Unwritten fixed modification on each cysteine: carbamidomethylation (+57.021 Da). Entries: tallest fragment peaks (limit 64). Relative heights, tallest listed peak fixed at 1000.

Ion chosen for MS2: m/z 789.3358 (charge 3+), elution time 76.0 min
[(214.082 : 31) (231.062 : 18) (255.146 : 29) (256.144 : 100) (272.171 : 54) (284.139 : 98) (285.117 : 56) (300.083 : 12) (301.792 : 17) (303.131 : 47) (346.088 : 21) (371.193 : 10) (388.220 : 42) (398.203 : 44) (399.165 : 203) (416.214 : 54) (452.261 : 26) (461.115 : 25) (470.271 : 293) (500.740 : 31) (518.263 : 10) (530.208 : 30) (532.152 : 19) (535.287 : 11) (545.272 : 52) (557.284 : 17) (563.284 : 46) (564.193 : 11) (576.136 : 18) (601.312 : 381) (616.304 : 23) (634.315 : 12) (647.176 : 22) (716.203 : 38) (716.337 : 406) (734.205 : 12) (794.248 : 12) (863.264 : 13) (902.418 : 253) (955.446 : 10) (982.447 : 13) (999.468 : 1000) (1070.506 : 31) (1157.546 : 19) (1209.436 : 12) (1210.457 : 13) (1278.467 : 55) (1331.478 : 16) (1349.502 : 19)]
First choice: SGSALFADDDDDSAPWDMPTPR, probability 99%
Modified residues: none; Calculated monoisotopic mass: 2364.9805 Da; Mass error: +2.2 ppm; Matched intensity: 92%; Cleavages seen: 12 of 21; Source protein: Sorting nexin MVP1 (SMACR_02076, A0A8S8ZVA5); Position in protein: 41-62; Taxon: Sordaria macrospora; Observed mass: 2364.986 Da
What each peak is: 214.082 b3-H2O+ | 231.062 internal DD | 255.146 y2-NH3+ | 256.144 internal PW-CO | 272.171 y2+ | 284.139 internal PW | 285.117 b4-H2O+ | 303.131 b4+ | 346.088 internal DDD | 388.220 a5+ | 398.203 b5-H2O+ | 399.165 internal PWD | 416.214 b5+ | 452.261 y4-H2O+ | 461.115 internal DDDD | 470.271 y4+ | 530.208 internal PWDM | 535.287 a6+ | 545.272 b6-H2O+ | 563.284 b6+ | 601.312 y5+ | 616.304 b7-H2O+ | 634.315 b7+ | 716.337 y6+ | 902.418 y7+ | 982.447 y8-NH3+ | 999.468 y8+ | 1070.506 y9+ | 1157.546 y10+ | 1278.467 b13-H2O+ | 1349.502 b14-H2O+

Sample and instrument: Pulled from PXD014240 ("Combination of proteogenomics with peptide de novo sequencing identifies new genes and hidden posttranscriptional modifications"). This one is from Sordaria macrospora. Recorded for this sample: strain: R19027 (wild type); genotype: wild type; genome: PRJNA391581; material: mycelium; time: 7 days; medium: BMM liquid medium; method: trypsin digestion, pH 8. Protease for the digest: trypsin.